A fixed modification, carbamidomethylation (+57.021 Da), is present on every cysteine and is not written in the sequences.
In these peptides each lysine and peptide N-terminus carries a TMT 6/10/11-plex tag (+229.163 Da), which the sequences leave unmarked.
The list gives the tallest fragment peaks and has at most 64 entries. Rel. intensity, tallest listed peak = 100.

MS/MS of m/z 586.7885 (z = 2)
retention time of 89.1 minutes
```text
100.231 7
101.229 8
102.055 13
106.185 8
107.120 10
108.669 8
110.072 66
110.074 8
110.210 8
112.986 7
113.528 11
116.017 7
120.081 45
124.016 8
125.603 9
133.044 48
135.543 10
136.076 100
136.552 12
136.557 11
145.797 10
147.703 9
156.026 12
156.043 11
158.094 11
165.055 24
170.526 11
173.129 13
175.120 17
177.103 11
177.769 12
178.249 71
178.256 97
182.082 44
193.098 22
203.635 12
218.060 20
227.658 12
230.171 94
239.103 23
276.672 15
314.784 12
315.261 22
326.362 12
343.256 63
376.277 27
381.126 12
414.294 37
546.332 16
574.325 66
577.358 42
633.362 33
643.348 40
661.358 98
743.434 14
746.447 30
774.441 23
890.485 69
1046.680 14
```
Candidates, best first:
  LACSICGY - 0.99
Calculated monoisotopic mass: 1171.5569 Da | Precursor error: +4.8 ppm | Backbone bonds with an ion: 7 of 7 | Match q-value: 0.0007 | Neutral mass: 1171.562 Da | Cleavage: one end was not made by the enzyme | Order not shown by the fragments: none
Peak labels: immonium C(cam) = 133.044, immonium Y = 136.076, y1 = 182.082, intact tag = 230.171, y2 = 239.103, a1 = 315.261, b1 = 343.256, y3-H2O = 381.126, b2 = 414.294, a3 = 546.332, b3 = 574.325, a4 = 633.362, b4-H2O = 643.348, b4 = 661.358, a5 = 746.447, b5 = 774.441

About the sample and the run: Organism(s): Desulfitobacterium hafniense DCB-2. Proteins were digested with trypsin. The measurements used Orbitrap Fusion Lumos as the mass spectrometer and HCD for fragmentation.